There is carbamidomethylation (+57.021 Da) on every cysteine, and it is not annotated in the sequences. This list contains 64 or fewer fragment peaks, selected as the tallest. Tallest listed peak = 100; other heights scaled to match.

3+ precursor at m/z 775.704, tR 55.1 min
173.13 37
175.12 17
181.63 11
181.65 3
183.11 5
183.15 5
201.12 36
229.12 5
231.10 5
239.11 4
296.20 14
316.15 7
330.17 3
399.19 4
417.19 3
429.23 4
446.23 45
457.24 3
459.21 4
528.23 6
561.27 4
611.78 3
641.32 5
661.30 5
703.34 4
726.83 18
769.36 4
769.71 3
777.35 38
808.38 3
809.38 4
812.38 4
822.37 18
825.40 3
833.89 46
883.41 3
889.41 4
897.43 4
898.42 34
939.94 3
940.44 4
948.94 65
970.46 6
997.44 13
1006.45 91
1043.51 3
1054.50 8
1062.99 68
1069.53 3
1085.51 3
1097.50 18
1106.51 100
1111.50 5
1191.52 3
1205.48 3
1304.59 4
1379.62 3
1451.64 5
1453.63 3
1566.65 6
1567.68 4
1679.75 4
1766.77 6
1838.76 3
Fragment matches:
175.12 → y1
446.23 → y4
561.27 → y5
822.37 → y7
611.78 → y10 2+
661.30 → y11 2+
726.83 → y12 2+
777.35 → y13 2+
833.89 → y14 2+
898.42 → y15 2+
948.94 → y16 2+
1006.45 → y17 2+
1062.99 → y18 2+
1106.51 → y19 2+
201.12 → b2
429.23 → b4
940.44 → b16 2+
1304.59 → y11-NH3
889.41 → y15-H2O 2+
939.94 → y16-H2O 2+
997.44 → y17-H2O 2+
1097.50 → y19-H2O 2+
183.11 → b2-H2O
296.20 → b3-H2O
641.32 → b6-H2O
173.13 → a2
769.71 → p-H2O 3+
229.12 → internal LD
231.10 → internal TE
316.15 → internal SLD
330.17 → internal LDT
417.19 → internal SLDT
459.21 → internal LDTE
Best match: ISLDTELTMVREDNFDGVDR - very high
Monoisotopic mass: 2324.0954 Da
Bond coverage: 14 of 19
Protein match: Vacuolar transporter chaperone complex subunit 4 (VTC4, P47075)
Species: Saccharomyces cerevisiae
Neutral mass: 2324.090 Da
Order taken from the database: R11-D13, N14-F15, G17-D19

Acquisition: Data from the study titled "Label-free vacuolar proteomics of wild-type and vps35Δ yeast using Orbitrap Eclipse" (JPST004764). Origin (species): Saccharomyces cerevisiae. The protein sample was treated with trypsin for digestion. Spectra were recorded on Orbitrap Eclipse using HCD fragmentation.